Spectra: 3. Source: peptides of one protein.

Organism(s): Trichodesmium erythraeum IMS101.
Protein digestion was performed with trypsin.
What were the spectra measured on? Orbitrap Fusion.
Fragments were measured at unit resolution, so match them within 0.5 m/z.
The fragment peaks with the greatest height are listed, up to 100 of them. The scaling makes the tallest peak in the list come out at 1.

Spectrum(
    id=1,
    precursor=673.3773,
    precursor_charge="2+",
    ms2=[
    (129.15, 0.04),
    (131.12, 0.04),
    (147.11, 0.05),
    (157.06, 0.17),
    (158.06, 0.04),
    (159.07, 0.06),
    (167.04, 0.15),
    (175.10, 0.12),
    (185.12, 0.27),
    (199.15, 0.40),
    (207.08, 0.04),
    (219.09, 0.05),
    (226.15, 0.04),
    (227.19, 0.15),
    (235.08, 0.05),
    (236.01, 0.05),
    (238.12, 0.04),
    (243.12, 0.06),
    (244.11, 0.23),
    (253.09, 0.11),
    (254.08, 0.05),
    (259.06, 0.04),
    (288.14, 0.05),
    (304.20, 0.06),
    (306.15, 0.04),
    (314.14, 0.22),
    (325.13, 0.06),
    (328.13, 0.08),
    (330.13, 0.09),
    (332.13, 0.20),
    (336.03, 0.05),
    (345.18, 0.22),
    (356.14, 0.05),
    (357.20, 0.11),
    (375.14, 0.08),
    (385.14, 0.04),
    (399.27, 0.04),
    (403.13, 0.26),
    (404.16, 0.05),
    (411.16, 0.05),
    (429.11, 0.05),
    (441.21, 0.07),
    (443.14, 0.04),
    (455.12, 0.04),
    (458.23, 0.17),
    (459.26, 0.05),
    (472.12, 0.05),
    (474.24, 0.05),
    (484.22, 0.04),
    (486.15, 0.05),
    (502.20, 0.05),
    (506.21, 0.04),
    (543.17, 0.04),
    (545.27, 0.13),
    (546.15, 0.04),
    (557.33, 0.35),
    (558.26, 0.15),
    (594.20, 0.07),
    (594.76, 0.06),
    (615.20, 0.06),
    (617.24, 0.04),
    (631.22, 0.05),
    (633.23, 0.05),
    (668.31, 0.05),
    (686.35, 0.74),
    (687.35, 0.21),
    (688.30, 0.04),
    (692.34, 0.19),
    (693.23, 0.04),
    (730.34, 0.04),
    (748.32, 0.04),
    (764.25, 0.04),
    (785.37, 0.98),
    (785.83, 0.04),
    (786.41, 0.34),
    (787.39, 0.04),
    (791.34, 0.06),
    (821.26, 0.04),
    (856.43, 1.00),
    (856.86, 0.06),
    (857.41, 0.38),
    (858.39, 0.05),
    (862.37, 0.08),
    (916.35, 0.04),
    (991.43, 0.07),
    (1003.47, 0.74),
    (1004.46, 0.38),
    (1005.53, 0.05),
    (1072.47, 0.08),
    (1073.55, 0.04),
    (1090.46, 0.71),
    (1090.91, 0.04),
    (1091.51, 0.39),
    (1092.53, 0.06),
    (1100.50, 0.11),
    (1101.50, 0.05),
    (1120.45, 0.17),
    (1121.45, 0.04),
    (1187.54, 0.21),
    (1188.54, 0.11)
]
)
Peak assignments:
- y8, 856.43
- y7, 785.37
- y9, 1003.47
- y6, 686.35
- y10, 1090.46
- y9 M+1, 1004.46
- y5, 557.33
- y3, 345.18
- y6 M+1, 687.35
- y11, 1187.54
- y1-H2O, 157.06
- y4, 458.23
- y5 M+1, 558.26
- y1, 175.10
- y11 M+1, 1188.54
- y10-H2O, 1072.47
- y3-NH3, 328.13
- y4-NH3, 441.21
- b2, 159.07
- b4-H2O, 325.13
- y9²⁺, 502.20
- y2, 288.14
- b5-H2O, 472.12
- y6-H2O, 668.31
- y4 M+1, 459.26
- b6-H2O, 543.17
- b3-H2O, 238.12
Interpretation: ASPSFAVEVLGLR
Match confidence: 0.99
Next best: none in contention

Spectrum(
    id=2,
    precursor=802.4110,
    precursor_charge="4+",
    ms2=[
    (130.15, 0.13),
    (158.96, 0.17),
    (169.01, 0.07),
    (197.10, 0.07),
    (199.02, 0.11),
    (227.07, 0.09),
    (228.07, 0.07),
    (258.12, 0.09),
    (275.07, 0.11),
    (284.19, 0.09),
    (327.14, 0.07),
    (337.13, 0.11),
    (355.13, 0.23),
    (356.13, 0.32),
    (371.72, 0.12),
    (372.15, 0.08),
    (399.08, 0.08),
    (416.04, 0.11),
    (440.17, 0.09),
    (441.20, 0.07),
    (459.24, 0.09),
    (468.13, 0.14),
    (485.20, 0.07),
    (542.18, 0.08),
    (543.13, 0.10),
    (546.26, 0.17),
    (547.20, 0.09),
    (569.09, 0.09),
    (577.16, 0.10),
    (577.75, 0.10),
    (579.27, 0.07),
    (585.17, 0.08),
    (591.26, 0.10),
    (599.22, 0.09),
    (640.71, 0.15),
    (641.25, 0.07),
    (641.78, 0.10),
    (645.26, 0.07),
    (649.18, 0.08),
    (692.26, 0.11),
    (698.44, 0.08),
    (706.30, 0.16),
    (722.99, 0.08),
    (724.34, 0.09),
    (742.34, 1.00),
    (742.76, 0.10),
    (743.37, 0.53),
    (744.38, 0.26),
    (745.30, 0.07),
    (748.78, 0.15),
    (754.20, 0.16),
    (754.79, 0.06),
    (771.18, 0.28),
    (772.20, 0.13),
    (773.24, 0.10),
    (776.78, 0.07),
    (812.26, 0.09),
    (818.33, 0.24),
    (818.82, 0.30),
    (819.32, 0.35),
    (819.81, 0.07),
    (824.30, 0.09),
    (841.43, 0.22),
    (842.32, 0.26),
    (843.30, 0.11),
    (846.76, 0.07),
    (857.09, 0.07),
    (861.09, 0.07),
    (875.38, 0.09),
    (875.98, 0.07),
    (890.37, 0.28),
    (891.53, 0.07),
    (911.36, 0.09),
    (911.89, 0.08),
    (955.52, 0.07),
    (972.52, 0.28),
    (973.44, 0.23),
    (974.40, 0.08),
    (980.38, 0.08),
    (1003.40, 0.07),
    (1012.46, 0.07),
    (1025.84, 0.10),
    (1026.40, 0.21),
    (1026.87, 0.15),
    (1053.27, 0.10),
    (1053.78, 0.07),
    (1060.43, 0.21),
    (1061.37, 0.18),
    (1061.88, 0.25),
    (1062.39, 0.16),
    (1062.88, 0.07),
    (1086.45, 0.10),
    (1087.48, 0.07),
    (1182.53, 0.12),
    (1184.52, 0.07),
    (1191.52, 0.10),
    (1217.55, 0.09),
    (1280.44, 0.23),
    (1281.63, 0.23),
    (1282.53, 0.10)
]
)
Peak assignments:
- y7, 742.34
- b3, 356.13
- b14²⁺, 818.82
- y9, 972.52
- b23²⁺, 1281.63
- y8, 841.43
- b18²⁺, 1026.40
- y5, 546.26
- immonium W, 158.96
- b11²⁺, 640.71
- b4-NH3, 468.13
- y7²⁺, 371.72
- y2, 275.07
- b10²⁺, 591.26
- b15²⁺, 911.36
- y7-H2O, 724.34
- y4, 459.24
- y6, 645.26
- b4, 485.20
Interpretation: VKQELM[+15.9949]EHGLVPEEWGGDAIMVPVSAIQK
Match confidence: 0.99
Next best: none in contention

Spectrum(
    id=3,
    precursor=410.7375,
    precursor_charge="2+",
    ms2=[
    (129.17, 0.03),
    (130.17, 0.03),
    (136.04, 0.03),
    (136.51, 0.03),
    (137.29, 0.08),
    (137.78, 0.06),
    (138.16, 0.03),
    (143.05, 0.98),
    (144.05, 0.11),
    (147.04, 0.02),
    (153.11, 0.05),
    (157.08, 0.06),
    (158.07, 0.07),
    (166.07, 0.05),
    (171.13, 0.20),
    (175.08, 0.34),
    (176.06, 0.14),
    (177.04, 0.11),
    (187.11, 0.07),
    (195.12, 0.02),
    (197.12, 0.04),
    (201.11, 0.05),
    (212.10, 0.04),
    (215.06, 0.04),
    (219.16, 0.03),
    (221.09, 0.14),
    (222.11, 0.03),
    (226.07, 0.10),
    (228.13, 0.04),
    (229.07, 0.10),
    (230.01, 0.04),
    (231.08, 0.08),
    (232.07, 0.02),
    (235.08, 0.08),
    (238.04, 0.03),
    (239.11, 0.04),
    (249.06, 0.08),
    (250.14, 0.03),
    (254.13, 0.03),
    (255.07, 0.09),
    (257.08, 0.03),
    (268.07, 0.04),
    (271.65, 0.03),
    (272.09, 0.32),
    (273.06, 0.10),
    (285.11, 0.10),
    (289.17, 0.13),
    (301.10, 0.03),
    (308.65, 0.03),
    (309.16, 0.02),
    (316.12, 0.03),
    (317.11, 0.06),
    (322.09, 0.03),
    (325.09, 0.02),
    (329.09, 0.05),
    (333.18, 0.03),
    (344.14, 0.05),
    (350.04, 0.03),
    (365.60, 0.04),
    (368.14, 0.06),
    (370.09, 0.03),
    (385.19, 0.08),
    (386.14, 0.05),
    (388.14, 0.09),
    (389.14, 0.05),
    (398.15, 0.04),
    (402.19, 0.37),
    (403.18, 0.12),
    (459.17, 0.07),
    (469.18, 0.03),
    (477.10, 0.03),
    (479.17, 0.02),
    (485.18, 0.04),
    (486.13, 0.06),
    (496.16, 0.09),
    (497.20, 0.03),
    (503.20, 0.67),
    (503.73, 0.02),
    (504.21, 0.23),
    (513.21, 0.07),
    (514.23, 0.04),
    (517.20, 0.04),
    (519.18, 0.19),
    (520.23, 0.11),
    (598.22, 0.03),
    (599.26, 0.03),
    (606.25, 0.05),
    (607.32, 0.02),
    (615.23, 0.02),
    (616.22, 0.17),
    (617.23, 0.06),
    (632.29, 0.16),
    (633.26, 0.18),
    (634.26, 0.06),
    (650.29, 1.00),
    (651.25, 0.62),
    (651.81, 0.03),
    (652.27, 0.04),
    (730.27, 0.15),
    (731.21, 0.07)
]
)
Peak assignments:
- y5, 650.29
- a2, 143.05
- y4, 503.20
- y1, 175.08
- y2-NH3, 272.09
- b2, 171.13
- y5-NH3, 633.26
- y5-H2O, 632.29
- y2, 289.17
- y3-NH3, 385.19
- y1-NH3, 158.07
- y1-H2O, 157.08
- y5-NH3 M+1, 634.26
- b2-H2O, 153.11
Interpretation: AVFTINR
Match confidence: 0.99
Next best: none in contention

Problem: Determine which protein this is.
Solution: Translation initiation factor IF-2 (infB, Q10XM3).

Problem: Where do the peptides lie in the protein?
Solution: VKQELMEHGLVPEEWGGDAIMVPVSAIQK (681-709), ASPSFAVEVLGLR (791-803), AVFTINR (971-977).

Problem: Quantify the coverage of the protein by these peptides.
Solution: The covered part amounts to 49 of 1059 residues (5%).